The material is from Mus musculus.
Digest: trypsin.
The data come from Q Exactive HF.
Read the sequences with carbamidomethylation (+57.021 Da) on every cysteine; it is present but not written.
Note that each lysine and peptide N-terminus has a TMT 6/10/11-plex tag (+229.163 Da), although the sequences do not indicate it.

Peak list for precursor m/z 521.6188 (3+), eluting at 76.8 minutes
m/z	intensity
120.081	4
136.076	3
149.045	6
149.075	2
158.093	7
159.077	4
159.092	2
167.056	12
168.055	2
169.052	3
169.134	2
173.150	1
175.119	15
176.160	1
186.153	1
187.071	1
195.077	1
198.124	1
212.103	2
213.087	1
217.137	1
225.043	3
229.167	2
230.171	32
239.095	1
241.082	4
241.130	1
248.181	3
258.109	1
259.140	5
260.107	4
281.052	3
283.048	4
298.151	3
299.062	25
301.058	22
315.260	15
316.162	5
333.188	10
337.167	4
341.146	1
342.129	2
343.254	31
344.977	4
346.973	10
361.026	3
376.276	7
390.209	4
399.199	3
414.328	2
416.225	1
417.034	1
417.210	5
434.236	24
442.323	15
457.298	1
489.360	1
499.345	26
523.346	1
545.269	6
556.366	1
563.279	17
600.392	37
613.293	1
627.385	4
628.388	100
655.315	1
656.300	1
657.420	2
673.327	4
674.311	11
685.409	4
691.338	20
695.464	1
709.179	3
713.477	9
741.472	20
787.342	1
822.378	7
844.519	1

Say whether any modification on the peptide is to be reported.
No reportable modification.

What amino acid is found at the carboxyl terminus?
R = arginine.

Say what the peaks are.
mz,ion
158.093,y1-NH3
159.077,int(TG)
175.119,y1
187.071,int(GE)
230.171,tag ion
258.109,int(QE)
259.140,y2-NH3
260.107,int(MQ)
315.260,a1
316.162,y3-NH3
333.188,y3
337.167,y6-H2O++
343.254,b1
414.328,a2
416.225,y4-H2O
417.210,y4-NH3
434.236,y4
442.323,b2
499.345,b3
545.269,y5-H2O
563.279,y5
600.392,a4
628.388,b4
673.327,y6-H2O
674.311,y6-NH3
691.338,y6
713.477,a5
741.472,b5
822.378,y7

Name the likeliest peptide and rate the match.
LVGEIMQETGTR (0.99)

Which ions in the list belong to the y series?
y1, y3, y4, y5, y6 and y7.